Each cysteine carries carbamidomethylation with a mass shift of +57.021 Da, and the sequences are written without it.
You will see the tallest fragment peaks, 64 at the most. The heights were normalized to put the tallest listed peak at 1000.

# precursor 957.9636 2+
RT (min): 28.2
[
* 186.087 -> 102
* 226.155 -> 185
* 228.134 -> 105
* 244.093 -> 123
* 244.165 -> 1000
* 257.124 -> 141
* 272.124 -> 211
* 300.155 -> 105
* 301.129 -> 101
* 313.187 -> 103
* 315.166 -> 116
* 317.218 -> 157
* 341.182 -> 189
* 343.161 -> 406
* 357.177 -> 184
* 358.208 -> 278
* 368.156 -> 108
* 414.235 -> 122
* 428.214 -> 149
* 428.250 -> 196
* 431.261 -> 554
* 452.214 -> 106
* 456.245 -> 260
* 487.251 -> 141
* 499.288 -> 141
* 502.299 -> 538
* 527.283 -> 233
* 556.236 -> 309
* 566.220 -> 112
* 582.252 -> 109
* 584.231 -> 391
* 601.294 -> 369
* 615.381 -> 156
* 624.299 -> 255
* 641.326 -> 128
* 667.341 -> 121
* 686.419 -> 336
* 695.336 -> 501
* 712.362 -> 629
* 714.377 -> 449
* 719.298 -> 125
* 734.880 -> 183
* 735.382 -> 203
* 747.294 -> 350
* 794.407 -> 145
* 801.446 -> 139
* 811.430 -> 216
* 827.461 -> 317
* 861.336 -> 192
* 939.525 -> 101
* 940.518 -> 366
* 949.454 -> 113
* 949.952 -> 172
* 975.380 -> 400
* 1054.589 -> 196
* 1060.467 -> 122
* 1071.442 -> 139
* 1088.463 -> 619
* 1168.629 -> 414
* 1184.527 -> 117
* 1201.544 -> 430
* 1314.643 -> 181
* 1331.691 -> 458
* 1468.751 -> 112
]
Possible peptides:
* TDTEHYNNIILNENPK [99%]
PTMs: none | Formula: C82H127N23O30 | Calculated mass: 1913.9119 Da | Error: +0.4 ppm | Source protein: Hypothetical lipoprotein (Fjoh_4720, A5FAP7) | Species: Flavobacterium johnsoniae | Neutral mass: 1913.913 Da | Order not fixed by the main ion series: T1-E4, P15-K16
Fragment assignments: 226.155 y2-H2O, 228.134 NI internal, 244.093 NE internal, 244.165 y2, 301.129 HY internal, 341.182 y3-NH3, 357.177 LNE internal, 358.208 y3, 368.156 TEH internal, 487.251 y4, 556.236 a5, 566.220 b5-H2O, 584.231 b5, 601.294 y5, 714.377 y6, 719.298 a6, 734.880 y12^2, 735.382 y12^2 isotope, 747.294 b6, 827.461 y7, 861.336 b7, 949.454 p-NH3^2, 949.952 p-NH3^2 isotope, 975.380 b8, 1054.589 y9, 1060.467 a9, 1071.442 b9-NH3, 1088.463 b9, 1168.629 y10, 1184.527 b10-NH3, 1201.544 b10, 1314.643 b11, 1331.691 y11, 1468.751 y12

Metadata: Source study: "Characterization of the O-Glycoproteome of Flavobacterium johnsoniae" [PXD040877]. The biological material was derived from Flavobacterium johnsoniae UW101. Sample details: strain: UW101; extract: SDS-PAGE gel bands, trypsin digest. The digesting enzyme was trypsin. MS/MS acquired on Orbitrap Fusion Lumos.